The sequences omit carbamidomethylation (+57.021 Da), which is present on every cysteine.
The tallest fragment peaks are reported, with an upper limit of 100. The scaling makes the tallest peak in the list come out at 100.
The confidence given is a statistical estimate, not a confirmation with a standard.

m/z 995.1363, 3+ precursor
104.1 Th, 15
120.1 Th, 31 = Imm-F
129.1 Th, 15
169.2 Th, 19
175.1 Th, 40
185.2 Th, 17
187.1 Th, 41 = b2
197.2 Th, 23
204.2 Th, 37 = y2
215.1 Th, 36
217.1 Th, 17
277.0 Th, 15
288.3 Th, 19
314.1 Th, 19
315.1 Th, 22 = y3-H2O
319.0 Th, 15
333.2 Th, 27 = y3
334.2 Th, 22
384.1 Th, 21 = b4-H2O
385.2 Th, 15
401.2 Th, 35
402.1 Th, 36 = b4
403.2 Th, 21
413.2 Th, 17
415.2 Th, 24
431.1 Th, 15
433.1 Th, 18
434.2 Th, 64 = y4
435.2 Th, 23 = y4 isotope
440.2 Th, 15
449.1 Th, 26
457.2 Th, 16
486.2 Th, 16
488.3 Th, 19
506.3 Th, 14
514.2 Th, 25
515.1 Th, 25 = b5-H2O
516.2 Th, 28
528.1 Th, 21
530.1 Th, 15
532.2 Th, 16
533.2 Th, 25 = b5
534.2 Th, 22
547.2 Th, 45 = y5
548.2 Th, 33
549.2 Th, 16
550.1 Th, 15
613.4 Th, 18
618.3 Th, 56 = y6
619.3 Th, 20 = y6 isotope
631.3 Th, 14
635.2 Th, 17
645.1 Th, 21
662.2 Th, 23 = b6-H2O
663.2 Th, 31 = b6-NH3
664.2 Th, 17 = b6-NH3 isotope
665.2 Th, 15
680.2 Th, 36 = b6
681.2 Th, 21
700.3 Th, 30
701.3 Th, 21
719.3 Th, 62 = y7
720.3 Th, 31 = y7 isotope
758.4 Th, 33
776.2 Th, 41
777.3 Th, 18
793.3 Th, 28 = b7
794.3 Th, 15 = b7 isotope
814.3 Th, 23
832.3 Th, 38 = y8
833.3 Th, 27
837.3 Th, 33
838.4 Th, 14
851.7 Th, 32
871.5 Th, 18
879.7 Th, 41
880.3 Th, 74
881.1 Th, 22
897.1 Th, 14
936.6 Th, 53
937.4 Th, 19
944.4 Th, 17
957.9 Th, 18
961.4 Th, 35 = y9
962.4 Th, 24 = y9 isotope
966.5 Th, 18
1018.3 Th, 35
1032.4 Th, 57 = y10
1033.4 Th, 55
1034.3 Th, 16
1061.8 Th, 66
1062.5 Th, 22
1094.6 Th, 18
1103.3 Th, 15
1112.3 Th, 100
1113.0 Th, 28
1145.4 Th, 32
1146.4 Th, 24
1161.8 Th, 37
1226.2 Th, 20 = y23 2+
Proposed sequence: ADNTMFIGNDPVTDDTMIAELTALTEGK [99%]
Theoretical neutral mass: 2982.3838 Da | Precursor mass error: +1.1 ppm | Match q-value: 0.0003 | Observed mass: 2982.387 Da

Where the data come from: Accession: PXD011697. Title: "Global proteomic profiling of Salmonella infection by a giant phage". The sample comes from Salmonella phage SPN3US. Recorded for this sample: material: cells; medium: M9CA medium with glucose. The digesting enzyme was trypsin. Spectra from Orbitrap Fusion Lumos. The fragment scans are low resolution (about ±0.5 m/z).